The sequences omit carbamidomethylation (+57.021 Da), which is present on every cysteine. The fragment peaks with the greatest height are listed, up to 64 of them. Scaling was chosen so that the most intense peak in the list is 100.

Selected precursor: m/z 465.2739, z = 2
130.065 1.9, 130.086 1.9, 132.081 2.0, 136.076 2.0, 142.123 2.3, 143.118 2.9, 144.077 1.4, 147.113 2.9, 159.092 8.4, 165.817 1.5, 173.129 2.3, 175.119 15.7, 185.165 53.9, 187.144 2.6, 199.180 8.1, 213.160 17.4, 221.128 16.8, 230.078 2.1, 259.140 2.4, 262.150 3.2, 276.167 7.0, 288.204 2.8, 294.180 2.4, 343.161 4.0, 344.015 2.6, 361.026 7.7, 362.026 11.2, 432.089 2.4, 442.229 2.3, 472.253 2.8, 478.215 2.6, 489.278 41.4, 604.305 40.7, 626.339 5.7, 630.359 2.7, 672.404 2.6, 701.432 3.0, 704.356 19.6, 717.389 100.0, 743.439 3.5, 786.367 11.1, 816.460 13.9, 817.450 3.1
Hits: {"LVIDNVTR": "99%"}
Modifications: none; Theoretical neutral mass: 928.5342 Da; Error: -1.0 ppm; Explained intensity: 68%; Specificity: one end was not made by the enzyme; Order not fixed by the main ion series: N5-V6
Fragment annotation: 175.119: y1 | 185.165: a2 | 213.160: b2 | 230.078: internal-DN | 259.140: y2-NH3 | 276.167: y2 | 343.161: internal-IDN | 442.229: internal-VIDN | 472.253: y4-NH3 | 489.278: y4 | 604.305: y5 | 717.389: y6 | 816.460: y7

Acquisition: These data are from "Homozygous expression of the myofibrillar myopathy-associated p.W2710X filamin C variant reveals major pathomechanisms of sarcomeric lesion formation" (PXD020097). In terms of species, the sample is from Mus musculus. Experimental condition: material: soleus muscle fiber sarcoplasm, laser-microdissected; extract: tryptic digest. Peptides were generated by digestion with trypsin. Data acquired on Q Exactive.